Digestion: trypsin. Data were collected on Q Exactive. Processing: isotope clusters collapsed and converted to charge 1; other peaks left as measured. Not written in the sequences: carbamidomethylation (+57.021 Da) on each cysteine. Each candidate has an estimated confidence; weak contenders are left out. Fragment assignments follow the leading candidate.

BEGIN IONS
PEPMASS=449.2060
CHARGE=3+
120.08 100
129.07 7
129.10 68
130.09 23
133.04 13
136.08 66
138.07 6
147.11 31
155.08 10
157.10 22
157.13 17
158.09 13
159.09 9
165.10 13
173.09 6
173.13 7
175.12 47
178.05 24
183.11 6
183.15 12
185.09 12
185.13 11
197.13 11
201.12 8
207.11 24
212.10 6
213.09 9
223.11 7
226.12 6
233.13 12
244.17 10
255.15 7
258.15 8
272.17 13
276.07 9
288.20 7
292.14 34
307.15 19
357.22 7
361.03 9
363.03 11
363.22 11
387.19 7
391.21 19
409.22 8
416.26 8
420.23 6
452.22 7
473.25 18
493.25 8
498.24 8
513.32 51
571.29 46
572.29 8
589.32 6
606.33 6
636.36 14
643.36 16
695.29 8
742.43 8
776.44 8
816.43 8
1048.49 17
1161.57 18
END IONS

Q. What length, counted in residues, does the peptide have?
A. The peptide is 11 residues long.

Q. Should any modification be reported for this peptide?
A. No, none.

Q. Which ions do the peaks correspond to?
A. 147.11: y1 +K; 307.15: y2 +C; 420.23: y3 +L; 695.29: y5 +CD; 155.08: b2 +PG; 292.14: b3 +H; 391.21: b4 +V; 129.10: y1-H2O; 130.09: y1-NH3; 363.22: a4; 133.04: immonium C(cam); 136.08: immonium Y

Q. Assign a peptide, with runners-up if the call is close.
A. PGHVPYCDLCK (prob. 0.99)

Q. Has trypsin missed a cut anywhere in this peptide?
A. Missed sites: 0.

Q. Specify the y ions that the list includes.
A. y1, y2, y3 and y5.

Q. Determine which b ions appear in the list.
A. b2, b3 and b4.